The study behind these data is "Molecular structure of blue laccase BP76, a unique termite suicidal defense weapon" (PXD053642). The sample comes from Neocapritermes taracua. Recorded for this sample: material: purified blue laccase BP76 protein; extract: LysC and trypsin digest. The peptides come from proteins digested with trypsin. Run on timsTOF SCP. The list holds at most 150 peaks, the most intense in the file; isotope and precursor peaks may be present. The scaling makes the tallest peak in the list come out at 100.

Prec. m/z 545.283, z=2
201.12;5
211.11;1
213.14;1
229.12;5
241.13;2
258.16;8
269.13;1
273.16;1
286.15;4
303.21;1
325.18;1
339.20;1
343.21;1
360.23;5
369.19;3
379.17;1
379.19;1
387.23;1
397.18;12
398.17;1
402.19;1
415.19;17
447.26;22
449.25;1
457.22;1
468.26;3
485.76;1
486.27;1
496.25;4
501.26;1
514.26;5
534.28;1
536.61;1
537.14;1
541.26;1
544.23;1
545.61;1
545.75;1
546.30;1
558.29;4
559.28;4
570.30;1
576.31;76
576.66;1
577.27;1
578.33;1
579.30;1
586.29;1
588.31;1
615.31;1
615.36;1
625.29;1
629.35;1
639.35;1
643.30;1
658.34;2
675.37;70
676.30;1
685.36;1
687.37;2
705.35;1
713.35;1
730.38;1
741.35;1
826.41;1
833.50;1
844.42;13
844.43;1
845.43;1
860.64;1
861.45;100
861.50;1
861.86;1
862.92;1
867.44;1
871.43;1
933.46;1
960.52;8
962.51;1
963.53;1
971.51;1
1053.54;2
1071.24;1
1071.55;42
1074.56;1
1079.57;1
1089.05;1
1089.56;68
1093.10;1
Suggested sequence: EVWVESGKR 0.99
Molecular formula: C48H76N14O15
Explained intensity: 83%
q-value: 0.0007
Source protein: Laccase BP76 (A0A0S3AND7)
Location: 274-282
Ions assigned: {"201.12": "a2", "229.12": "b2", "258.16": "internal-VW-CO", "286.15": "internal-VW", "303.21": "y2", "343.21": "y3-NH3", "360.23": "y3", "397.18": "b3-H2O", "415.19": "b3", "447.26": "y4", "486.27": "a4", "496.25": "b4-H2O", "514.26": "b4", "558.29": "y5-H2O", "559.28": "y5-NH3", "576.31": "y5", "615.31": "a5", "625.29": "b5-H2O", "643.30": "b5", "658.34": "y6-NH3", "675.37": "y6", "844.43": "y7-NH3", "845.43": "y7-NH3 M+1", "861.45": "y7", "960.52": "y8", "1089.56": "precursor"}